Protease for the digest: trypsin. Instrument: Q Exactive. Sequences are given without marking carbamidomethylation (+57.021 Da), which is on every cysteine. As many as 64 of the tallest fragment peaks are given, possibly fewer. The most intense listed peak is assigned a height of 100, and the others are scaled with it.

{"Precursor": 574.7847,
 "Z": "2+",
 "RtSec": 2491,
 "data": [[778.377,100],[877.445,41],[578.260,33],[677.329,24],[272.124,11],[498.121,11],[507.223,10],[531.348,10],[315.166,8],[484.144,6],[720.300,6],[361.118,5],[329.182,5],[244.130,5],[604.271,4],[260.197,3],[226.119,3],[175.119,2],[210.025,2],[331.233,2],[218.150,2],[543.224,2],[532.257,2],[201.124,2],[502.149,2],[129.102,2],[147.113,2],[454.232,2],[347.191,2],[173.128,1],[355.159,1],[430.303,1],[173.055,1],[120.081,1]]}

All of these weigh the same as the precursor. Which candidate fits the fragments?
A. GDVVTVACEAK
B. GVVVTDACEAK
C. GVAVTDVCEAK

The answer is GDVVTVACEAK, option A.

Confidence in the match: very high, 99%
Peak assignments: 147.113: y1+ | 218.150: y2+ | 347.191: y3+ | 507.223: y4+ | 578.260: y5+ | 677.329: y6+ | 778.377: y7+ | 877.445: y8+ | 173.055: b2+ | 272.124: b3+ | 129.102: y1-H2O+ | 201.124: y2-NH3+ | 329.182: y3-H2O+ | 454.232: b5-H2O+ | 244.130: a3+ | 361.118: int. ACE